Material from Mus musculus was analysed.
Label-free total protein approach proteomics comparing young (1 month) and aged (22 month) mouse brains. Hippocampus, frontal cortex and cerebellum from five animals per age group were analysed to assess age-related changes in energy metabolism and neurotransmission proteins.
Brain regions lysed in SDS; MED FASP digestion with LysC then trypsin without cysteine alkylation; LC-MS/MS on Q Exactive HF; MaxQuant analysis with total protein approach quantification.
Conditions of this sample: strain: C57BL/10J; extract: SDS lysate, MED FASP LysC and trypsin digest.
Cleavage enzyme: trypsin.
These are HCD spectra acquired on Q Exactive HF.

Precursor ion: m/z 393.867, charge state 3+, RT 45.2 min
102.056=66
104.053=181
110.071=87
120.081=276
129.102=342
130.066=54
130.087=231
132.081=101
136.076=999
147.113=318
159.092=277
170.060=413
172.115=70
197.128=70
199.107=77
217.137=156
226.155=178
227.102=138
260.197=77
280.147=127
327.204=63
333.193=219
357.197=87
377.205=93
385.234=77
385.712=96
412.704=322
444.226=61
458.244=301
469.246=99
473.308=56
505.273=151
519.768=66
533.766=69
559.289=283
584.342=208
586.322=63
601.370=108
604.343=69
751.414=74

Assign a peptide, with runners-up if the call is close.
KPTMYPEWK
Probability: 0.99
Next best: none

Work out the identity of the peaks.
y1 147.11, y2 333.19, y4 559.29, y4²⁺ 280.15, b2 226.16, b3 327.20, b4 458.24, y1-H2O 129.10, y1-NH3 130.09, y3-H2O 444.23, internal PT 199.11, internal PE 227.10, imm(E) 102.06, imm(M) 104.05, imm(Y) 136.08, imm(W) 159.09